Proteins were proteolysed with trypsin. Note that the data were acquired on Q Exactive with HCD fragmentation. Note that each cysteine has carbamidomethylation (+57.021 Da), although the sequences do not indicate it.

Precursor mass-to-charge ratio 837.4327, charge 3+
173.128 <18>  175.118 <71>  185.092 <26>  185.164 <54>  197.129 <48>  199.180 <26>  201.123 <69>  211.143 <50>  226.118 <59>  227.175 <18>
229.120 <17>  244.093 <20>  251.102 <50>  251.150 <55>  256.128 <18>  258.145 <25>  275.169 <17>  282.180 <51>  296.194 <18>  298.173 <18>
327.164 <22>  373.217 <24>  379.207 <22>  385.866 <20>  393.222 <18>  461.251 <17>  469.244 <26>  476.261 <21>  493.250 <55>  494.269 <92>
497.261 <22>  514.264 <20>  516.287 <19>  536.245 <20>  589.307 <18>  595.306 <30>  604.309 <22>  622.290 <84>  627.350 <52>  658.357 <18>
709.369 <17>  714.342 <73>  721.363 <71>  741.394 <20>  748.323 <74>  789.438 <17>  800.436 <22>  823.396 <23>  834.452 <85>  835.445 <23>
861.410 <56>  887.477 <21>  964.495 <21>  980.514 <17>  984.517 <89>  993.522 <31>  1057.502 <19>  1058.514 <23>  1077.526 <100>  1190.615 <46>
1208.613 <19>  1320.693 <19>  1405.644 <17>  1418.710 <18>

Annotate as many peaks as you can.
mz,ion
175.118,y1+
379.207,y3+
493.250,y4+
622.290,y5+
721.363,y6+
834.452,y7+
1077.526,y9+
1190.615,y10+
1418.710,y12+
251.150,b2+
393.222,b4+
494.269,b5+
789.438,b8+
993.522,b10+
497.261,b10++
604.309,b12++
1320.693,b13+
476.261,b5-H2O+
595.306,b12-H2O++

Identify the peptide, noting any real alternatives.
LHAATPPTFGVDLINELVENFGR, 0.90

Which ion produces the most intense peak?
The peak at m/z 1077.526 comes from y9+, that is, the last 9 residues (NELVENFGR), charge 1+.

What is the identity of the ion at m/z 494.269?
m/z 494.269, ion b5+, the first 5 residues (LHAAT), charge 1+.

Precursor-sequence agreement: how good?
-8.1 ppm, based on a calculated m/z of 837.4395.

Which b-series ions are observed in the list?
b2, b4, b5, b8, b10, b12 and b13.